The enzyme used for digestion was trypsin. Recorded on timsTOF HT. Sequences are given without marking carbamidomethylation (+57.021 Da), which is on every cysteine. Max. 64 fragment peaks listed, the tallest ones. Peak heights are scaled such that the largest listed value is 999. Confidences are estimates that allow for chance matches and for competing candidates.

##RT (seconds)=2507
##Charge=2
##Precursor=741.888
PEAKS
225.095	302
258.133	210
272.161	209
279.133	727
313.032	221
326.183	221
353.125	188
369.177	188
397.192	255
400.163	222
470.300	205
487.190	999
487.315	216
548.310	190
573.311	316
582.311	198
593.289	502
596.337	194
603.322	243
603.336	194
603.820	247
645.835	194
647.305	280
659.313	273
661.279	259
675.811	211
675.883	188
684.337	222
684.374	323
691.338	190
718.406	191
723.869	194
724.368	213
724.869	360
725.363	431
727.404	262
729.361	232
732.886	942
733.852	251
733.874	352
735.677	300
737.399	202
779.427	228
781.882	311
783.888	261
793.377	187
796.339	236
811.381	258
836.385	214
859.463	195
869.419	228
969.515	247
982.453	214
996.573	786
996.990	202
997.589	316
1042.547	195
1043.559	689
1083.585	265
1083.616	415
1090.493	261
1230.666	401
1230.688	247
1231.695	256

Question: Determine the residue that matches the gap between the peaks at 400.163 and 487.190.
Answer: The spacing of 87.027 matches serine (S), whose residue mass is 87.032.

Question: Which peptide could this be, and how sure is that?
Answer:
1. DHFSPNIQGLNIK - almost certain

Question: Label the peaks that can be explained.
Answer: 487.190 (b4); 732.886 (precursor-H2O++); 996.573 (y9); 1083.616 (y10); 684.374 (y12++); 225.095 (a2); 811.381 (b7); 1231.695 (y11 iso1); 397.192 (b7-H2O++); 1230.688 (y11); 400.163 (b3); 487.315 (y4); 470.300 (y4-NH3); 793.377 (b7-H2O)

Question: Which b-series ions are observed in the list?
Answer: b3, b4 and b7.

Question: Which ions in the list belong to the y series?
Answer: y4, y9, y10, y11 and y12.

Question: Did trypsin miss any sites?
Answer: None were missed.

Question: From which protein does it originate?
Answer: DUF4443 domain-containing protein (NEF87_001881, A0ABY6HQ05), residues 174 to 186.